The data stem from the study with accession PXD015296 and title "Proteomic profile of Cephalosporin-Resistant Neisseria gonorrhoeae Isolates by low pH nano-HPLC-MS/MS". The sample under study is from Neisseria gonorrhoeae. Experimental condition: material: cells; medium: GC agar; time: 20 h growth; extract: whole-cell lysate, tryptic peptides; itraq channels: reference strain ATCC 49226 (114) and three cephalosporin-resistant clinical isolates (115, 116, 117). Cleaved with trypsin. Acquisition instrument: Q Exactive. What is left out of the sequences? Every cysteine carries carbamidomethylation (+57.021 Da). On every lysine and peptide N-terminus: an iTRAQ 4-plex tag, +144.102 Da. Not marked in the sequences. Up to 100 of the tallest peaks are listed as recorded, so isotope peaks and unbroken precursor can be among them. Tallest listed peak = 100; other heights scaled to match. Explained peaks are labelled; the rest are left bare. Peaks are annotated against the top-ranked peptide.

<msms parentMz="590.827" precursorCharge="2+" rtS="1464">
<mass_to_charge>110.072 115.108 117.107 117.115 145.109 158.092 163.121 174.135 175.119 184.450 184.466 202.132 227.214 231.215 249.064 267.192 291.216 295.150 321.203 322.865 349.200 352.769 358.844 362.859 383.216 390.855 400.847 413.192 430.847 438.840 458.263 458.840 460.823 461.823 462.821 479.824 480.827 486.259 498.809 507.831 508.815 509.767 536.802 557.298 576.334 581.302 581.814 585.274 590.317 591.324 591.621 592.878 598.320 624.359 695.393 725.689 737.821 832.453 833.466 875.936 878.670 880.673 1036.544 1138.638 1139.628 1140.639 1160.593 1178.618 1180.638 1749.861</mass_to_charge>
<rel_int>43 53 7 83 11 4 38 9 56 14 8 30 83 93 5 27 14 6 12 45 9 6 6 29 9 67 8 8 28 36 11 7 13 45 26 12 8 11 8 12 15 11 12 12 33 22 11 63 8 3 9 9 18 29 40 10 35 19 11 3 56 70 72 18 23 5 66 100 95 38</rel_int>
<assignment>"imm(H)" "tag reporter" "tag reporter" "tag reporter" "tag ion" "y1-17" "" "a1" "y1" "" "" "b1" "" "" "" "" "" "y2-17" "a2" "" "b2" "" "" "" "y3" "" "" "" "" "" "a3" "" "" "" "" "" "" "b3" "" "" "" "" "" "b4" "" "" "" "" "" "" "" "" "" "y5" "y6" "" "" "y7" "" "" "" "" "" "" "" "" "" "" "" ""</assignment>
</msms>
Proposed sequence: GFHAIQAHR, probability 0.99
Modified residues: only the fixed ones
Chemical formula: C50[13C]3H81N18[15N]O12
Share of listed intensity explained: 24%
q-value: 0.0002
Protein: Serine acetyltransferase (cysE, A0A1D3FX11)
Precursor neutral mass: 1179.639 Da
Residues whose order the peaks leave open: I5-Q6, A7-H8